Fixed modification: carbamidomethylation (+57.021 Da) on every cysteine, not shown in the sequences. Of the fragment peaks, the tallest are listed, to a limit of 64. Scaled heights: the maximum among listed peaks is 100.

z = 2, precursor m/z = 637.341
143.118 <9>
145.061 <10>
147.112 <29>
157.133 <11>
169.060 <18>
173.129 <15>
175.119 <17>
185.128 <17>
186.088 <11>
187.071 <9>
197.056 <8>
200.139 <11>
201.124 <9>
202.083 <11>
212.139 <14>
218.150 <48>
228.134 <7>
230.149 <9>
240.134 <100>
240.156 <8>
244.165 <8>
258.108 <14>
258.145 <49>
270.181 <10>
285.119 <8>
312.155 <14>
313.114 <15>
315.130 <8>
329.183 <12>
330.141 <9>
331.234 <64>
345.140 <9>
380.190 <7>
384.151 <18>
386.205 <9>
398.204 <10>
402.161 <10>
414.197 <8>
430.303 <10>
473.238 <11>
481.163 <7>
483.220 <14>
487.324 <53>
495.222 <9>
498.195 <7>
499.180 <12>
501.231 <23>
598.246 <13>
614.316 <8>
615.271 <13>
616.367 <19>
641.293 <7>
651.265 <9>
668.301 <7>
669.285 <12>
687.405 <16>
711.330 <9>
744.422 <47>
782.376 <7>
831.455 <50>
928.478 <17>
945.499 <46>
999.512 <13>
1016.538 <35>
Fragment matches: {"y1": 147.11, "y2": 218.15, "y3": 331.23, "y4": 430.30, "y5": 487.32, "y6": 616.37, "y7": 687.41, "y8": 744.42, "y9": 831.46, "y10": 945.50, "y11": 1016.54, "b2": 145.06, "b3": 258.15, "b4": 329.18, "y2-H2O": 200.14, "y2-NH3": 201.12, "y10-NH3": 928.48, "y11-NH3": 999.51, "b3-H2O": 240.13, "b8-NH3": 641.29, "a3": 230.15, "IA-CO internal": 157.13, "EG-H2O internal": 169.06, "IA internal": 185.13, "AN internal": 186.09, "EG internal": 187.07, "NS internal": 202.08, "GAE internal": 258.11, "GVL internal": 270.18, "GAEG internal": 315.13, "ANSG internal": 330.14, "SGAE internal": 345.14, "SIAN internal": 386.21}
Ranking:
1) GSIANSGAEGVLAK (almost certain)
Modifications: none; Calculated mass: 1272.6674 Da; Share of listed intensity explained: 70%; Source protein: Thioredoxin peroxidase (MMYC01_203964, A0A175W6X0); Observed mass: 1272.667 Da; Order not fixed by the main ion series: G1-S2

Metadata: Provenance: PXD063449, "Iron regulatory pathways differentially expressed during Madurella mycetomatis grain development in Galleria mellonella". Sample organism: Madurella mycetomatis. Mycelia grown 7 days in iron-deplete medium, ground in liquid nitrogen, SDS lysis, FASP tryptic digest; 250 ng peptides on Dionex RSLCnano with Q Exactive, 2 h 13 min gradient, Top15 DDA; Proteome Discoverer search. The digest was prepared with trypsin. Mass spectrometer: Q Exactive. Fragmentation method: HCD.